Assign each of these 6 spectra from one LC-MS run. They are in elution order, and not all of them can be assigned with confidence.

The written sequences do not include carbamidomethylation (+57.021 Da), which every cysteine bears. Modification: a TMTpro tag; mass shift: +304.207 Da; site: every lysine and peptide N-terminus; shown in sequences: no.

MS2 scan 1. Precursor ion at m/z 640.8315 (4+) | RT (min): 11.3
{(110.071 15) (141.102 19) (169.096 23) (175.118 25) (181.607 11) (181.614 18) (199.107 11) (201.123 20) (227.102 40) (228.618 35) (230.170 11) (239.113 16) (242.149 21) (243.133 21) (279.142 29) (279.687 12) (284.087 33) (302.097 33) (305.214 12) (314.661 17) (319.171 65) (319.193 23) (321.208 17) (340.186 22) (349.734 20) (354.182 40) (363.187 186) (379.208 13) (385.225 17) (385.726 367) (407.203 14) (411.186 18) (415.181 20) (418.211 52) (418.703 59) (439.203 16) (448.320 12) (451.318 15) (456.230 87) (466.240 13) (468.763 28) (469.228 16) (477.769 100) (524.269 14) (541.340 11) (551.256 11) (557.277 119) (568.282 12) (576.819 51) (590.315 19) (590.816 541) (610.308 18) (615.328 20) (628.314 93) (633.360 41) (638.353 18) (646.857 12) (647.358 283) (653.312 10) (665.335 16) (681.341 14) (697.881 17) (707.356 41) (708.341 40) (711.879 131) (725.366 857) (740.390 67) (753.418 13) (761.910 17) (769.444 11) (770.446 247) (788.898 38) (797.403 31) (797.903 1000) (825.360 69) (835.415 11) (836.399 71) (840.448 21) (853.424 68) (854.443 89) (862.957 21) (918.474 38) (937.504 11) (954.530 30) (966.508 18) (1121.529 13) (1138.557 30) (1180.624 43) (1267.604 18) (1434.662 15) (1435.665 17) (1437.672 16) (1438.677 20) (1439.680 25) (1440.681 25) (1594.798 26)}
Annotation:
- y1 +R, 175.118
- y3 +GS, 319.171
- y4 +H, 456.230
- y4(2+), 228.618
- y5 +T, 557.277
- y5(2+), 279.142
- y6 +A, 628.314
- y6(2+), 314.661
- y7 +P, 725.366
- y7(2+), 363.187
- y8 +Q, 853.424
- y9 +L, 966.508
- y11 +GD, 1138.557
- y12 +E, 1267.604
- b2(2+) +PR, 279.687
- b4 +PD, 770.446
- b4(2+), 385.726
- b6 +PS, 954.530
- b6(2+), 477.769
- b8 +PE, 1180.624
- b8(2+), 590.816
- b9(2+) +I, 647.358
- b10(2+) +E, 711.879
- b11(2+) +G, 740.390
- b12 +D, 1594.798
- b12(2+), 797.903
- b13(2+) +L, 854.443
- b14(2+) +Q, 918.474
- y4-NH3, 439.203
- y6-H2O, 610.308
- y7-H2O, 707.356
- y7-NH3, 708.341
- y7-H2O(2+), 354.182
- y8-H2O, 835.415
- y8-NH3, 836.399
- y8-H2O(2+), 418.211
- y8-NH3(2+), 418.703
- y11-NH3, 1121.529
- b2-NH3, 541.340
- b4-NH3, 753.418
- b6-NH3, 937.504
- b6-H2O(2+), 468.763
- b9-H2O(2+), 638.353
- b12-H2O(2+), 788.898
- PA-CO internal, 141.102
- PA internal, 169.096
- PE-CO internal, 199.107
- PE internal, 227.102
- TH internal, 239.113
- LQ internal, 242.149
- EI internal, 243.133
- EGD-H2O internal, 284.087
- EGD internal, 302.097
- PEI internal, 340.186
- PATH internal, 407.203
- PSPE internal, 411.186
- IEGD internal, 415.181
- RPDP internal, 466.240
- PEIE internal, 469.228
- PSPEI internal, 524.269
- PATHGS internal, 551.256
- PSPEIE internal, 653.312
- immonium H, 110.071
- intact tag, 305.214
First choice: PRPDPSPEIEGDLQPATHGSR
Confidence in the match: secure
Modifications: only the fixed ones | Calculated monoisotopic mass: 2559.3002 Da | Precursor error: -1.3 ppm | From protein: NADH dehydrogenase [ubiquinone] 1 alpha subcomplex subunit 8 (NDUFA8, P51970)

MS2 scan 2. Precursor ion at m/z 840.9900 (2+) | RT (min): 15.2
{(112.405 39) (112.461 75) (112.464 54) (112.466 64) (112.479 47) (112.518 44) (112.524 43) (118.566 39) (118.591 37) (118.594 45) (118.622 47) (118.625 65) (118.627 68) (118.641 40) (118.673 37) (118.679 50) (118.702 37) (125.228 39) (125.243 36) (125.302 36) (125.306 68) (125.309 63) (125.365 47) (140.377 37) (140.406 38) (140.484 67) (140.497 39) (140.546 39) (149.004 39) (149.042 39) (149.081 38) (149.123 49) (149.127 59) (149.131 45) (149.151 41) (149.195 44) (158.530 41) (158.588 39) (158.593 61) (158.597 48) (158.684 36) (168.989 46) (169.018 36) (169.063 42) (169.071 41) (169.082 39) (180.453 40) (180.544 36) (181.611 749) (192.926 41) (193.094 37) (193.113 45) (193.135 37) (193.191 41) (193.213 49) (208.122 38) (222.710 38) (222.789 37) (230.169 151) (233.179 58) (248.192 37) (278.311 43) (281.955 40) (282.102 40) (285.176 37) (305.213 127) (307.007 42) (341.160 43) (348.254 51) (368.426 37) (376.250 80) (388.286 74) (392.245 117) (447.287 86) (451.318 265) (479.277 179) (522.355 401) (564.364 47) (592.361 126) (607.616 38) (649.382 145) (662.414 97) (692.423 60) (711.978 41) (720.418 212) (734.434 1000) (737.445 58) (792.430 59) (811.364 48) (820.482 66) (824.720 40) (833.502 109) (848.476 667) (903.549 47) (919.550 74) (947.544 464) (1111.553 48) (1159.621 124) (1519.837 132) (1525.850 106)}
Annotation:
- y1 +K, 451.318
- y2 +A, 522.355
- y4 +PD, 734.434
- y5 +V, 833.502
- b1 +S, 392.245
- b2 +S, 479.277
- b3 +L, 592.361
- b4 +G, 649.382
- b5 +A, 720.418
- b6 +Q, 848.476
- b7 +V, 947.544
- b9 +PD, 1159.621
- a3, 564.364
- a5, 692.423
- a6, 820.482
- a7, 919.550
- intact tag, 305.213
First choice: SSLGAQVPDAK
Confidence in the match: secure
Modifications: only the fixed ones | Calculated monoisotopic mass: 1679.9703 Da | Precursor error: -2.9 ppm | From protein: Dolichyl-diphosphooligosaccharide--protein glycosyltransferase subunit 2 (RPN2, P04844) | Termini: one end was not made by the enzyme

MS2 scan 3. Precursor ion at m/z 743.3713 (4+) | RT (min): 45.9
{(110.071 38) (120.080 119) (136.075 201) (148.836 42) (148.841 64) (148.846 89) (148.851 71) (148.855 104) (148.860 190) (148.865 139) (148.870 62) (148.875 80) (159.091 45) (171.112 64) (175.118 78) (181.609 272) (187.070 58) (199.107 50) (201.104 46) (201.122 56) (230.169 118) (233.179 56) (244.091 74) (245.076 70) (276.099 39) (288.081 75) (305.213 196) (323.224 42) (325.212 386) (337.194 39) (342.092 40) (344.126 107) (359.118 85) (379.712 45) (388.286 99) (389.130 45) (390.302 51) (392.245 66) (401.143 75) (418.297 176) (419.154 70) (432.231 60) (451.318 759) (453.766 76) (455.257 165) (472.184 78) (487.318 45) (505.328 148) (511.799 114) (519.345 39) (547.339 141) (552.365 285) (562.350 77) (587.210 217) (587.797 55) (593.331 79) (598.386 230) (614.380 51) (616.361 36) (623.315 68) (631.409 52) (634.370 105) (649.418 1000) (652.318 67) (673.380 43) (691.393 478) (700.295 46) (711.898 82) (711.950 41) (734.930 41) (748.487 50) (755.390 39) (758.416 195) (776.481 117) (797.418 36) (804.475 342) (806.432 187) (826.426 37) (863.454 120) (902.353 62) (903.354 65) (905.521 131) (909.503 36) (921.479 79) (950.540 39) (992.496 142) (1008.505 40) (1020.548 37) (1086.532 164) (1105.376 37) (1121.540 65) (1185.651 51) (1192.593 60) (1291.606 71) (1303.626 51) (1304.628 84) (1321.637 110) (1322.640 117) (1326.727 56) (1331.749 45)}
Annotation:
- y1 +K, 451.318
- y2 +T, 552.365
- y3 +P, 649.418
- y3(2+), 325.212
- y4 +V, 748.487
- y6 +SD, 950.540
- b1 +L, 418.297
- b2 +E, 547.339
- b3 +S, 634.370
- b4 +G, 691.393
- b5 +L, 804.475
- b6 +T, 905.521
- b7 +N[+0.9840], 1020.548
- b9 +GD, 1192.593
- b10 +E, 1321.637
- y3-H2O, 631.409
- b3-H2O, 616.361
- b4-H2O, 673.380
- b10-H2O, 1303.626
- a1, 390.302
- a2, 519.345
- a5, 776.481
- N[+0.9840]GD internal, 288.081
- PMD internal, 344.126
- DQD internal, 359.118
- TN[+0.9840]GD internal, 389.130
- PMDQ internal, 472.184
- PMDQD internal, 587.210
- PMDQDL internal, 700.295
- intact tag, 305.213
- b10 M+1, 1322.640
First choice: LESGLTN[+0.9840]GDEPMDQDLSDVPTK
Confidence in the match: secure
Modifications: deamidation on N7 | Calculated monoisotopic mass: 2969.4673 Da | Precursor error: -3.8 ppm | From protein: Cleavage and polyadenylation specificity factor subunit 2 (CPSF2, Q9P2I0)

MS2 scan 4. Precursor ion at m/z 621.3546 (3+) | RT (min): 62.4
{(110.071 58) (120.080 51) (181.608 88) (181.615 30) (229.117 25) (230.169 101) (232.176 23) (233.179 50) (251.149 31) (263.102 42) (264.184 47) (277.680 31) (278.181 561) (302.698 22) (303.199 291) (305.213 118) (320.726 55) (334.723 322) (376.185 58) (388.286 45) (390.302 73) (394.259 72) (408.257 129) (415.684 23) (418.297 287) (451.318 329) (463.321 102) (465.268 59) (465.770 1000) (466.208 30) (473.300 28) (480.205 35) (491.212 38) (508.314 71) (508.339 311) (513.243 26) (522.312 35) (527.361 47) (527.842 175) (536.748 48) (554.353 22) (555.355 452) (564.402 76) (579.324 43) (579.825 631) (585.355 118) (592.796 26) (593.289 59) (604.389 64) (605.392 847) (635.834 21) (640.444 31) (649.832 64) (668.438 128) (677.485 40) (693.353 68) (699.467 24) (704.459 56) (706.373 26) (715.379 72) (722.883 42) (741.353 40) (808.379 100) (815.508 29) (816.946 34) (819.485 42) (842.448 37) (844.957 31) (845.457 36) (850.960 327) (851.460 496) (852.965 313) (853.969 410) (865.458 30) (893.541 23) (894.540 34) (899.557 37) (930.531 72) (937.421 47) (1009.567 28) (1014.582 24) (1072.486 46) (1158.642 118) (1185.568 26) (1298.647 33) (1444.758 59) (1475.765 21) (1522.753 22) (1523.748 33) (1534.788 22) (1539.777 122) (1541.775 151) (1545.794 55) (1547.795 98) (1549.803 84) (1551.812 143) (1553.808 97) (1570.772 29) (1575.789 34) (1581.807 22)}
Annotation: no assignments
First choice: no confident match

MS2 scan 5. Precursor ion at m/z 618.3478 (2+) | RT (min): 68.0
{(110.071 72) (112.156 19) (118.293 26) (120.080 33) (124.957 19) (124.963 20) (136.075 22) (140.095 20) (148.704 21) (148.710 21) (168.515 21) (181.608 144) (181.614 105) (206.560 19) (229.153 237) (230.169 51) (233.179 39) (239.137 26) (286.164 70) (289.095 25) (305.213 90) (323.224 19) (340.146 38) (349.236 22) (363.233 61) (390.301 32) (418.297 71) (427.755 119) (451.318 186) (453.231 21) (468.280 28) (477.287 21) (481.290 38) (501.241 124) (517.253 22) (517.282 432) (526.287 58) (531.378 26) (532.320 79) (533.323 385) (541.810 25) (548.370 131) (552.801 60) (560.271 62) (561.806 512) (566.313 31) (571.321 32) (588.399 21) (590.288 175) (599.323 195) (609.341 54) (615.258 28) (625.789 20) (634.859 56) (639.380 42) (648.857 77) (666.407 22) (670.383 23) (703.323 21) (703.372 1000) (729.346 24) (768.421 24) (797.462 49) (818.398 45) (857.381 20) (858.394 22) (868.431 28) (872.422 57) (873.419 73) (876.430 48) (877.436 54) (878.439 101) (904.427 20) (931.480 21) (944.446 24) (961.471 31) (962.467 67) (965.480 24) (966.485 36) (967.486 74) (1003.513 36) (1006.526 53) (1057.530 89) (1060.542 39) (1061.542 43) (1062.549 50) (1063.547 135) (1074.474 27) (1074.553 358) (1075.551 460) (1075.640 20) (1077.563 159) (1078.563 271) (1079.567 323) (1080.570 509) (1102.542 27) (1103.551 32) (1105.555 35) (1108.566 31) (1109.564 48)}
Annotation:
- y3 +D[+21.9819]AL, 340.146
- y4 +L, 453.231
- y5 +I, 566.313
- y6 +H, 703.372
- y7 +D, 818.398
- b1 +I, 418.297
- b2 +D, 533.323
- b3 +H, 670.383
- b6(2+) +ILD[+21.9819], 517.282
- b7(2+) +A, 552.801
- a1, 390.301
- prec-H2O(2+), 609.341
- HILD[+21.9819] internal, 501.241
- immonium H, 110.071
- intact tag, 305.213
First choice: IDHILDAL and a sodium ion in place of a proton (+21.982 Da), position not fixed by the fragments
Confidence in the match: probable
From protein: Dolichyl-diphosphooligosaccharide--protein glycosyltransferase subunit 1 (RPN1, P04843)

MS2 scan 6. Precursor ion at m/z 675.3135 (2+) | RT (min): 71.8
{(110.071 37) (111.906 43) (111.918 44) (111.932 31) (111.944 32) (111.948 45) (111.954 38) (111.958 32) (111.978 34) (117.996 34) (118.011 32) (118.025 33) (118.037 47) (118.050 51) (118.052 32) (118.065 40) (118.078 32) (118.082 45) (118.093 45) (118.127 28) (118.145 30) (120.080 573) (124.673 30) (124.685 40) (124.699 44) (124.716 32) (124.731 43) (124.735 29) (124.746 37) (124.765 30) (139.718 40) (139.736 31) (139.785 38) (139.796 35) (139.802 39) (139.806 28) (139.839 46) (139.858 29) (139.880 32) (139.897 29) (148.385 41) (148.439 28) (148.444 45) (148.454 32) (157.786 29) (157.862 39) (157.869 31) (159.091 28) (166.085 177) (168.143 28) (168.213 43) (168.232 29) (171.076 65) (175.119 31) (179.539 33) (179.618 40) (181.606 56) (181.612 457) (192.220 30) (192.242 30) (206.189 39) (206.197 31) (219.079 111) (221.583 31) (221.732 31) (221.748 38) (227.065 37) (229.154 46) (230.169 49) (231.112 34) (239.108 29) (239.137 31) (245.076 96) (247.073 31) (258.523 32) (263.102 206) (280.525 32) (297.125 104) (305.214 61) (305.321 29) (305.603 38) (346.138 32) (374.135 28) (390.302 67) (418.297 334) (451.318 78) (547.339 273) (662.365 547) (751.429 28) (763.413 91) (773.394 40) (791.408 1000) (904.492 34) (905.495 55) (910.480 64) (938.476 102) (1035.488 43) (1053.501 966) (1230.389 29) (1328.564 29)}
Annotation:
- y1 +F, 166.085
- y2 +M, 297.125
- b1 +L, 418.297
- b2 +E, 547.339
- b3 +D, 662.365
- b4 +E, 791.408
- b5 +F, 938.476
- b6 +D, 1053.501
- b4-H2O, 773.394
- b6-H2O, 1035.488
- a1, 390.302
- a4, 763.413
- a5, 910.480
- DM-CO internal, 219.079
- ED-H2O internal, 227.065
- ED internal, 245.076
- DM internal, 247.073
- FD internal, 263.102
- immonium F, 120.080
- intact tag, 305.214
First choice: LEDEFDMF
Confidence in the match: secure
Modifications: only the fixed ones | Calculated monoisotopic mass: 1348.6182 Da | Precursor error: -4.2 ppm | From protein: Target of Myb1 membrane trafficking protein (TOM1, O60784) | Termini: one end was not made by the enzyme

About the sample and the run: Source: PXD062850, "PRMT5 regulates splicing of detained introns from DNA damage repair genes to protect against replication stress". The analysed material came from Homo sapiens. Urea lysis, reduction and alkylation, chloroform-methanol precipitation, LysC/trypsin digestion, TMT labelling, basic pH reversed-phase fractionation (96 concatenated to 24, 12 analysed), LC-MS/MS on Orbitrap Eclipse. Sample details: material: Merkel cell carcinoma cells. Proteolysis was carried out with trypsin. Note that the data were acquired on Orbitrap Eclipse with HCD fragmentation.